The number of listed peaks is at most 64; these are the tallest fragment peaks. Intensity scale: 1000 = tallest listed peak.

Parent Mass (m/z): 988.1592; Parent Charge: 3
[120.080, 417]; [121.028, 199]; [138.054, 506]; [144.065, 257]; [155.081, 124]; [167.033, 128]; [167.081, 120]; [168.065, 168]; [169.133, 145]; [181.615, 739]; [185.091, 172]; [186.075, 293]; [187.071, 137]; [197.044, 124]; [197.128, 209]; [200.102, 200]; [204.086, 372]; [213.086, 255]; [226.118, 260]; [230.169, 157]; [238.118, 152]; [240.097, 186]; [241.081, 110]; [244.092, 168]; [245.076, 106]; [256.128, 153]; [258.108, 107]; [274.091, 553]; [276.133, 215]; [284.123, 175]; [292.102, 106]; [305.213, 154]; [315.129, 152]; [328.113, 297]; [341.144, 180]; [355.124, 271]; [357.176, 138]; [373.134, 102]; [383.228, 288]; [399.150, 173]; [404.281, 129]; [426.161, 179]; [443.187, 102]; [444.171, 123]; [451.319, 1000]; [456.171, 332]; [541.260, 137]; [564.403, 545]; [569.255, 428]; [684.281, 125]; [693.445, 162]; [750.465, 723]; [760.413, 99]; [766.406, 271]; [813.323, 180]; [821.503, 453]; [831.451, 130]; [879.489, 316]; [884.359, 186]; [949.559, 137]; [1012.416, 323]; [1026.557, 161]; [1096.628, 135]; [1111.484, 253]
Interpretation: DPDAGIDEAQVEQDAQALFQAGELK[+304.2071] (prob. 99%)
Mods: a TMTpro tag on K25; Elemental formula: C121[13C]7H201N31[15N]2O47; Calculated monoisotopic mass: 2961.4528 Da; Mass error: +1.0 ppm; Bonds covered: 17 of 24; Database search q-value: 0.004; Measured neutral mass: 2961.456 Da; Residues the ladder does not order: D1-P2, E12-L18
Ions assigned: [(451.319, "y1"), (564.403, "y2"), (693.445, "y3"), (750.465, "y4"), (821.503, "y5"), (949.559, "y6"), (1096.628, "y7"), (213.086, "b2"), (328.113, "b3"), (399.150, "b4"), (456.171, "b5"), (569.255, "b6"), (684.281, "b7"), (813.323, "b8"), (884.359, "b9"), (1012.416, "b10"), (1111.484, "b11"), (185.091, "a2"), (541.260, "a6"), (187.071, "internal-DA"), (200.102, "internal-AQ"), (240.097, "internal-EQ-H2O"), (244.092, "internal-QD"), (245.076, "internal-DE"), (258.108, "internal-EQ"), (276.133, "internal-FQ"), (284.123, "internal-PDA"), (315.129, "internal-QDA"), (341.144, "internal-PDAG"), (355.124, "internal-EQD-H2O"), (357.176, "internal-QVE"), (373.134, "internal-EQD"), (443.187, "internal-QDAQ"), (444.171, "internal-DEAQ"), (120.080, "immonium F"), (305.213, "cleaved tag")]

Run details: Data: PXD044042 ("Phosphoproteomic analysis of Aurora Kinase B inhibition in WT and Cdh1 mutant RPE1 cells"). The sample comes from Homo sapiens. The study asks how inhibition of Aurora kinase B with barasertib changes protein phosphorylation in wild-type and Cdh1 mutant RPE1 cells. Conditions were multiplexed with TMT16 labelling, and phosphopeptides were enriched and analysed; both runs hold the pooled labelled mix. Sample conditions: strain: RPE1; material: cells; tmt mix: wild type and Cdh1 mutant, barasertib and untreated. enzyme=trypsin. The mass spectrometer used was Orbitrap Eclipse, with HCD as the fragmentation method.